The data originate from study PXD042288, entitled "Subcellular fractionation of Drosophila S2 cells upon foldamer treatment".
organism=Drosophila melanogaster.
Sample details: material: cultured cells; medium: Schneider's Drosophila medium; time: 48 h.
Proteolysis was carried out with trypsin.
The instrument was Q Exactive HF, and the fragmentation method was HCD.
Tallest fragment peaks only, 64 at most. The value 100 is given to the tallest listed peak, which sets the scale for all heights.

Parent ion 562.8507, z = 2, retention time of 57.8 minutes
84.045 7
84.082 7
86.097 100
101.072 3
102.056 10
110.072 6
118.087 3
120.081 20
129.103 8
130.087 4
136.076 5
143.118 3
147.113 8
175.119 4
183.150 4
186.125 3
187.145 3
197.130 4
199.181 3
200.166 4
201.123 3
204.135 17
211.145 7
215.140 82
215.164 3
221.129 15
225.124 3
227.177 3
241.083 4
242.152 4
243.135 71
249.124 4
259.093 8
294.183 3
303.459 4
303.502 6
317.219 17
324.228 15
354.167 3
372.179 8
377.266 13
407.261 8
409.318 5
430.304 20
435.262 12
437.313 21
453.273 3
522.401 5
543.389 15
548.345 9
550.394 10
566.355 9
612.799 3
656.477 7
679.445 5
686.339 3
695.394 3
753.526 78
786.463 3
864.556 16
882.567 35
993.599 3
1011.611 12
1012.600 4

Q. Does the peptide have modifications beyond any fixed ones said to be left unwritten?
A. Yes, the peptide bears deamidation on Q2.

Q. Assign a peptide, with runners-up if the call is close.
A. LQ(+0.98)EPLLLLGK (0.99)

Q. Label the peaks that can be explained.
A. 84.05 -> Imm-E-H2O; 84.08 -> Imm-K-NH3; 86.10 -> Imm-L/I; 102.06 -> Imm-E; 129.10 -> y1-H2O; 130.09 -> y1-NH3; 147.11 -> y1; 183.15 -> internal-PL-CO; 186.13 -> y2-H2O; 199.18 -> internal-LL-CO; 204.14 -> y2; 211.15 -> internal-PL; 215.14 -> a2; 225.12 -> b2-H2O; 227.18 -> internal-LL; 241.08 -> internal-Q(+0.98)E-H2O; 243.14 -> b2; 259.09 -> internal-Q(+0.98)E; 317.22 -> y3; 324.23 -> internal-PLL; 354.17 -> b3-H2O; 372.18 -> b3; 377.27 -> y7²⁺; 430.30 -> y4; 437.31 -> internal-PLLL; 453.27 -> internal-EPLL; 543.39 -> y5; 550.39 -> internal-PLLLL; 656.48 -> y6; 695.39 -> b6; 753.53 -> y7; 864.56 -> y8-H2O; 882.57 -> y8; 993.60 -> y9-H2O; 1011.61 -> y9

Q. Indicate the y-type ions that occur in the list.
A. y1, y2, y3, y4, y5, y6, y7, y8 and y9.

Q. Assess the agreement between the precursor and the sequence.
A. Calculation gives m/z 562.8499, hence an error of +1.4 ppm.

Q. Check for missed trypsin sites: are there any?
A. No, none.